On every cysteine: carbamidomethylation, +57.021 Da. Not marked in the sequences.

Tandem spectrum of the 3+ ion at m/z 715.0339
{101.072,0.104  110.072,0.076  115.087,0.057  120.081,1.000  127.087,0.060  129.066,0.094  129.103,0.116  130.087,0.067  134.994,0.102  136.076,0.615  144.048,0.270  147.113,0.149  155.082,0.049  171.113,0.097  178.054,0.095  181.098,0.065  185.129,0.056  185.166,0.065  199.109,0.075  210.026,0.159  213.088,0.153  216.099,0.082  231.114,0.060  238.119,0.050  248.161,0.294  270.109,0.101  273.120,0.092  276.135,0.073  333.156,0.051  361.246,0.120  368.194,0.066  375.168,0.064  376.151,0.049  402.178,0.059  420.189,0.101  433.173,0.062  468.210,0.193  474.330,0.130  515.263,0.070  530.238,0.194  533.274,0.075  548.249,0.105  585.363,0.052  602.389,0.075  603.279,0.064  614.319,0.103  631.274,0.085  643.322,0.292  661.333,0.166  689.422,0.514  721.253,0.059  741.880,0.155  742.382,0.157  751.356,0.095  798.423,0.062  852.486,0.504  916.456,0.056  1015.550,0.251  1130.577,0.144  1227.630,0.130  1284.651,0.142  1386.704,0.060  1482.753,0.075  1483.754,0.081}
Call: GAFGSGALPTGPDYYSQLLTK
P(correct): 0.99
Competing matches: nothing close
Modifications: none
Elemental formula: C98H147N23O31
Monoisotopic mass: 2142.0633 Da
Cleavages seen: 17 of 20
Protein match: Histone-lysine N-methyltransferase 2D (KMT2D, O14686)
Location: 4593-4613
Species: Homo sapiens
Observed mass: 2142.080 Da
Order taken from the database: G1-A2, G6-A7, P9-T10
Annotation: 101.072: a2, 120.081: imm F, 127.087: int GP-28, 129.066: b2, 129.103: y1-18, 130.087: y1-17, 136.076: imm Y, 147.113: y1, 155.082: int GP, 171.113: int PT-28, 181.098: int PT-18, 185.129: int AL, 199.109: int PT, 213.088: int PD, 216.099: int SQ, 248.161: y2, 270.109: int GPD, 273.120: int GSGA, 276.135: b3, 333.156: b4, 361.246: y3, 376.151: int PDY, 402.178: b5-18, 420.189: b5, 433.173: int GPDY, 468.210: int PTGPD, 474.330: y4, 530.238: b7-18, 548.249: b7, 585.363: y5-17, 602.389: y5, 614.319: y10^2, 631.274: int PTGPDY, 643.322: b8-18, 661.333: b8, 689.422: y6, 741.880: y13^2, 742.382: y13^2 isotope, 798.423: y14^2, 852.486: y7, 916.456: b11, 1015.550: y8, 1130.577: y9, 1227.630: y10, 1284.651: y11, 1482.753: y13, 1483.754: y13 isotope

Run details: The sample originates from Homo sapiens. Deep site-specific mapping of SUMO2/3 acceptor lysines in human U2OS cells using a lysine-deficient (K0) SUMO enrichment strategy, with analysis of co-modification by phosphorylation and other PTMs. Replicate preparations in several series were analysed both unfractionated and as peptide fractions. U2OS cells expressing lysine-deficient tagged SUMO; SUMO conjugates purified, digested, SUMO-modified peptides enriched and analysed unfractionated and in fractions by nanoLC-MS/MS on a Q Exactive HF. Sample conditions: strain: U2OS; material: cells; method: Q Exactive HF; fraction: F2. The proteins underwent trypsin digestion. Acquired with HCD fragmentation.